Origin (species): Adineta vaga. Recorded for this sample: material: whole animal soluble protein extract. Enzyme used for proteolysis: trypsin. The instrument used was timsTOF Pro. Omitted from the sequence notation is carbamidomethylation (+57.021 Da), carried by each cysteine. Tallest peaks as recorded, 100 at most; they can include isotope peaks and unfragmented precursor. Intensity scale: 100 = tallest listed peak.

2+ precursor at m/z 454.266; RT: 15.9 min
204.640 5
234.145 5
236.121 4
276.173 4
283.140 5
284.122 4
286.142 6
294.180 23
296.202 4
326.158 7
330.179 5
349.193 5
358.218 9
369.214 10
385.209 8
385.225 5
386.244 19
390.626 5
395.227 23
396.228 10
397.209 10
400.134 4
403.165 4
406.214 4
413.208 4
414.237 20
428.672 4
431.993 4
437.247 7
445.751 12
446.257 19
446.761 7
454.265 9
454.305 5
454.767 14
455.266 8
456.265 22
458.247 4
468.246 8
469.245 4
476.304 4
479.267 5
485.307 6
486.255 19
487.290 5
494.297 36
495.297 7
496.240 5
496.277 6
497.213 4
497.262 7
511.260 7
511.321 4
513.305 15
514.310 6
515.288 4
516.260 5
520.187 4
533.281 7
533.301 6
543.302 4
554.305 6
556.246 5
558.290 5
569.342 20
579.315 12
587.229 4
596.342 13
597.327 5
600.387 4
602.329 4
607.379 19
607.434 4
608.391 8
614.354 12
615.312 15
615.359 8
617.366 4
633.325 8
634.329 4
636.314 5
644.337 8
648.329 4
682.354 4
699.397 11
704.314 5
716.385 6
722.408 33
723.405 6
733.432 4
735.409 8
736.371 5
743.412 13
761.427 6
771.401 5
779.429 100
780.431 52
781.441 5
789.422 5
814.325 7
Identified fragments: [(294.180, "y2"), (395.227, "y3"), (494.297, "y4"), (607.379, "y5"), (722.408, "y6"), (779.429, "y7"), (414.237, "b4"), (513.305, "b5"), (614.354, "b6"), (761.427, "b7"), (276.173, "y2-18"), (283.140, "b3-18"), (284.122, "b3-17"), (397.209, "b4-17"), (496.277, "b5-17"), (596.342, "b6-18"), (597.327, "b6-17"), (743.412, "b7-18"), (485.307, "a5"), (445.751, "precursor-17^2+"), (454.265, "precursor^2+"), (286.142, "internal-GDI"), (385.209, "internal-GDIV"), (396.228, "y3 13C"), (495.297, "y4 13C"), (514.310, "b5 13C"), (615.359, "b6 13C"), (723.405, "y6 13C"), (780.431, "y7 13C"), (781.441, "y7 13C2")]
Proposed peptide: KGDIVTFK (prob. 99%)
Modified residues: none | Molecular formula: C42H70N10O12 | Bonds covered: 7 of 7 | Residues whose order the peaks leave open: none